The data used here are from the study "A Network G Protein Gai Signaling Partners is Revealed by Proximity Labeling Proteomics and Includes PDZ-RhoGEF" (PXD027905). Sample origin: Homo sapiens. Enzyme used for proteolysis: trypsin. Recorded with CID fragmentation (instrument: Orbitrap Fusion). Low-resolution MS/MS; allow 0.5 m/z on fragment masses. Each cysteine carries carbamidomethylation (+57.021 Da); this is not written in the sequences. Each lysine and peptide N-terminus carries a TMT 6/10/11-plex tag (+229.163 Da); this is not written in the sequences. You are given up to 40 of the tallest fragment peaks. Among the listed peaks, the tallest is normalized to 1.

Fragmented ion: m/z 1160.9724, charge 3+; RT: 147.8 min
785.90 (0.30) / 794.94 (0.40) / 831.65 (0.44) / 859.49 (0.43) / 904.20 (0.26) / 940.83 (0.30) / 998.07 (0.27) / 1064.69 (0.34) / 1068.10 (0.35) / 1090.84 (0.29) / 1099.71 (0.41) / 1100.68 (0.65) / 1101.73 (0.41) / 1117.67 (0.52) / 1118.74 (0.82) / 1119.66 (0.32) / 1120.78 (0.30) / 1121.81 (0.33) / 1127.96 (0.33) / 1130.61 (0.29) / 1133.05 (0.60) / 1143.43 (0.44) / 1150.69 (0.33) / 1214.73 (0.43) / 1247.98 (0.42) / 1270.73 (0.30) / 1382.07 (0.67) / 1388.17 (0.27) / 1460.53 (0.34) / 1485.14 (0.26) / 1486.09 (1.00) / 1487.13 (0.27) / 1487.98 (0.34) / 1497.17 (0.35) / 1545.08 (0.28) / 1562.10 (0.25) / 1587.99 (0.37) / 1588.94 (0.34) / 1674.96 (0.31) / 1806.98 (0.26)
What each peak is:
831.65 → y5+
1100.68 → y8+
1247.98 → y9+
1587.99 → y12+
1674.96 → y13+
1214.73 → b10+
794.94 → b14++
1806.98 → b16+
904.20 → b16++
1117.67 → b20++
1497.17 → b27++
859.49 → b15-H2O++
1487.98 → b13+ or b27-H2O++
Possible peptides:
- ASGSLQQLSLDSATFASPQDFGLVLQTLK, probability 0.90
Mods: only the fixed ones
Monoisotopic mass: 3479.8917 Da
Protein match: Leucine-rich repeat-containing protein 41 (LRRC41, Q15345)
Order taken from the database: A1-L10, D11-T14, F15-A16, P18-D20, G22-V24, L25-T27, L28-K29